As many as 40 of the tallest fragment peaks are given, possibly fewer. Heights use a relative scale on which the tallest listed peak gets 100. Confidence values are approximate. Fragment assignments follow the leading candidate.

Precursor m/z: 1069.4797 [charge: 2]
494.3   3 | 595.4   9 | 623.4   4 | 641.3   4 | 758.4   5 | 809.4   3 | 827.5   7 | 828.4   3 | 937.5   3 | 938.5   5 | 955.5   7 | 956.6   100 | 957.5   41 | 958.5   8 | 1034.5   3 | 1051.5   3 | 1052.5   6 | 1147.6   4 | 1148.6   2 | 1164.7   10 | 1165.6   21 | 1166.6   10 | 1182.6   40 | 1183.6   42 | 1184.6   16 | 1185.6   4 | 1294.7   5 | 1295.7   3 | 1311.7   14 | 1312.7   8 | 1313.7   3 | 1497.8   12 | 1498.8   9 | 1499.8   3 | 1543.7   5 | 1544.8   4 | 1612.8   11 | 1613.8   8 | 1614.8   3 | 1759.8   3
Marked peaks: 494.3 = y4; 595.4 = y5 +T; 758.4 = y6 +Y; 956.6 = y8 +PT; 1183.6 = y10 +NL; 1311.7 = y11 +Q; 1497.8 = y12 +W; 1612.8 = y13 +D; 1759.8 = y14 +F; 641.3 = b6; 827.5 = b7 +W; 955.5 = b8 +Q; 1182.6 = b10 +NL; 1543.7 = b13 +PTY; 1294.7 = y11-NH3; 623.4 = b6-H2O; 809.4 = b7-H2O; 937.5 = b8-H2O; 1164.7 = b10-H2O; 1165.6 = b10-NH3 or y10-H2O; 828.4 = b7 isotope; 957.5 = y8 isotope; 1184.6 = y10 isotope; 1295.7 = y11-NH3 isotope; 1312.7 = y11 isotope; 1498.8 = y12 isotope; 1544.8 = b13 isotope; 1613.8 = y13 isotope
Shortlist:
#1 SGYAFDWQNLPTYTEMSK	0.99
PTMs: none
Molecular formula: C97H136N22O31S
Precursor mass error: -0.7 ppm
Share of listed intensity explained: 88%
Organism: Bifidobacterium longum
Neutral mass: 2136.945 Da
Residues the ladder does not order: S1-A4, N9-L10, P11-T12, E15-K18

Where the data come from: Organisms in this study: Bifidobacterium longum subsp. infantis and Bifidobacterium longum subsp. infantis ATCC 15697 = JCM 1222 = DSM 20088. The sample: strain: ATCC 15697 (UMA 272); material: cells; medium: modified MRS with L-cysteine 0.03% only; time: mid-exponential phase. Proteins were subjected to digestion with trypsin. Note that the instrument was Orbitrap Fusion. Fragment masses are of low resolution, good to about 0.5 m/z.